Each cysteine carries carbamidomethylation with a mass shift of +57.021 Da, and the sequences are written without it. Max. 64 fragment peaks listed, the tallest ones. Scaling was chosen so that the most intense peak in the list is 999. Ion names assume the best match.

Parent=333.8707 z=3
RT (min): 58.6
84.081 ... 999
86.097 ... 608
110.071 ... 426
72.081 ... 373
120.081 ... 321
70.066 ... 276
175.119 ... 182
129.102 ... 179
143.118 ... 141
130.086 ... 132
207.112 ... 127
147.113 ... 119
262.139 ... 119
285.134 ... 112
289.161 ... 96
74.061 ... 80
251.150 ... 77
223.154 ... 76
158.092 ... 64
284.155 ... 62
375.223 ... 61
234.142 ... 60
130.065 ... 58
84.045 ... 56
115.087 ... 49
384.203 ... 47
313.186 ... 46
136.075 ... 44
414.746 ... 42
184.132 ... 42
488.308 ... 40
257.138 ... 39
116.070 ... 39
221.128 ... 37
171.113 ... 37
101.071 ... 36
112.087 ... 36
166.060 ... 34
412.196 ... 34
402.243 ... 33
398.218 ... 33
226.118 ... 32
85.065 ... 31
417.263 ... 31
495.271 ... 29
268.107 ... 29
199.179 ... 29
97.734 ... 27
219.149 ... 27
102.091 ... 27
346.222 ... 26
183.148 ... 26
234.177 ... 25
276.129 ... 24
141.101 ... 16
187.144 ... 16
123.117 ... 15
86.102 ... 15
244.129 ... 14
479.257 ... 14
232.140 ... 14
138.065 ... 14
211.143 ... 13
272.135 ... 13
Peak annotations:
147.113  y1 +K
74.061  y1++
262.139  y2 +D
375.223  y3 +L
488.308  y4 +I
313.186  y5++ +H
129.102  y1-H2O
130.086  y1-NH3
244.129  y2-H2O
211.143  b2-NH3
495.271  b4-NH3
384.203  VFH internal
398.218  FHI internal
479.257  HILD internal
72.081  imm(V)
84.081  imm(K-NH3)
86.097  imm(L/I)
110.071  imm(H)
120.081  imm(F)
ID: KVFHILDK
P(correct): 0.99
Modifications: none
Calculated monoisotopic mass: 998.5913 Da
Explained intensity: 61%
Protein: Parvalbumin alpha (Pvalb, P32848)

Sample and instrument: Species: Mus musculus. The study asks how loss of the arginine methyltransferase CARM1 in skeletal muscle changes the protein arginine methylome. Quadriceps muscle from mice with a muscle-specific CARM1 knockout and from controls was digested, and methyl peptides were enriched by high pH strong cation exchange and by immunoaffinity purification for monomethyl, asymmetric dimethyl and symmetric dimethyl arginine. Conditions of this sample: material: quadriceps muscle; genotype: CARM1 muscle knockout; extract: monomethyl arginine immunoaffinity enrichment. Digestion: trypsin. The fragmentation method was HCD, and the measurements were made on Q Exactive HF.